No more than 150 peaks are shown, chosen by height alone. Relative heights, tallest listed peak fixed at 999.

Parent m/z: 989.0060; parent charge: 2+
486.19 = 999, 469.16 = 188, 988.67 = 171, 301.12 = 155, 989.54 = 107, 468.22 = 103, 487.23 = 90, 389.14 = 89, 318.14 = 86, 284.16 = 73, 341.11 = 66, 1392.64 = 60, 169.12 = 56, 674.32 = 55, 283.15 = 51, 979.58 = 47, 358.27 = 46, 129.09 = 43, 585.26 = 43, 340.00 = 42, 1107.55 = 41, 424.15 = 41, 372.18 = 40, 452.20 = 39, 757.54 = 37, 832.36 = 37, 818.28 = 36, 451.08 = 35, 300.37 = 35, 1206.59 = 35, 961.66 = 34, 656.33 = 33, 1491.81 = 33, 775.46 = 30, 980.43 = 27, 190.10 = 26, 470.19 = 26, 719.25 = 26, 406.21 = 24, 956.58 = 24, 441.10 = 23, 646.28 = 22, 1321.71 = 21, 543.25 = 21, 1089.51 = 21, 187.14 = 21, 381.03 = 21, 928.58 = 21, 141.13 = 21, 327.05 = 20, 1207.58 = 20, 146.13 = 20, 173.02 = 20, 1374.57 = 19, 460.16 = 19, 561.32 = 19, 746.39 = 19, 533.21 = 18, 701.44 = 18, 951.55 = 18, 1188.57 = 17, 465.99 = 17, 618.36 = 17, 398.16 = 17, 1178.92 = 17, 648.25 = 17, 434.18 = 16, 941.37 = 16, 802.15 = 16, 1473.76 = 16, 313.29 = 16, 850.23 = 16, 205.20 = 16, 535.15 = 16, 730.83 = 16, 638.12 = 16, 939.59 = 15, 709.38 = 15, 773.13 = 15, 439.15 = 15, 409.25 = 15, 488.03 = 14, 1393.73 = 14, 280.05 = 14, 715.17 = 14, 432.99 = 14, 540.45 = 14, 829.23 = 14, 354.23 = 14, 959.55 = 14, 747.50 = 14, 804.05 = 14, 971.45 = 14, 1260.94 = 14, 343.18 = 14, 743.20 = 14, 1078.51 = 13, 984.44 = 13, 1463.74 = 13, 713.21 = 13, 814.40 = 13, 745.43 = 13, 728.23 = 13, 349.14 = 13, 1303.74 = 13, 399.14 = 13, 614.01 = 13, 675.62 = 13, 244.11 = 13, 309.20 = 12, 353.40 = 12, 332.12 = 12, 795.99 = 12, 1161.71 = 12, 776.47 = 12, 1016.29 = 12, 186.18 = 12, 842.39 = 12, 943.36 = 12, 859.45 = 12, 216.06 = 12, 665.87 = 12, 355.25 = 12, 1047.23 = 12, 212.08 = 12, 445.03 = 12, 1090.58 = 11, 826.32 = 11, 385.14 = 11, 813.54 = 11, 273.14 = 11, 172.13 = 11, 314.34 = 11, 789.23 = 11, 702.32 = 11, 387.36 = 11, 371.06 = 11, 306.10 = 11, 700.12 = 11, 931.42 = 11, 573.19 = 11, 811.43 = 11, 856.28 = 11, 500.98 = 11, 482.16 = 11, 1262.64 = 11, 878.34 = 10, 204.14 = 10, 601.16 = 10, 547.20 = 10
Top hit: TKTETITGFQVDAVPANGQ (almost certain, 99%)
Chemical formula: C85H137N23O31; Calculated mass: 1975.9851 Da; Error: +6.2 ppm; Share of listed intensity explained: 49%; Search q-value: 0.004; Precursor neutral mass: 1975.997 Da; Termini: one end was not made by the enzyme
Matched peaks:
129.09 → y1-H2O
187.14 → y2-NH3
301.12 → y3-NH3
318.14 → y3
372.18 → y4-NH3
389.14 → y4
468.22 → y5-H2O
469.16 → y5-NH3
470.19 → y5-NH3 M+1
486.19 → y5
487.23 → y5 M+1
543.25 → b5-H2O
585.26 → y6
646.28 → a6
674.32 → b6
775.46 → b7
776.47 → b7 M+1
832.36 → b8
979.58 → b9
1089.51 → b10-H2O
1090.58 → b10-H2O M+1
1107.55 → b10
1206.59 → b11
1207.58 → b11 M+1
1321.71 → b12
1392.64 → b13
1393.73 → b13 M+1
1491.81 → b14

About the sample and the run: This sample is of Sus scrofa domesticus origin. The sample: strain: Duroc; material: seminal plasma extracellular vesicles; method: nano-LC C18, Orbitrap Fusion Lumos, positive mode, data-dependent acquisition. Proteolysis was carried out with trypsin. Fragmentation method: HCD. Fragment tolerance: 0.5 m/z.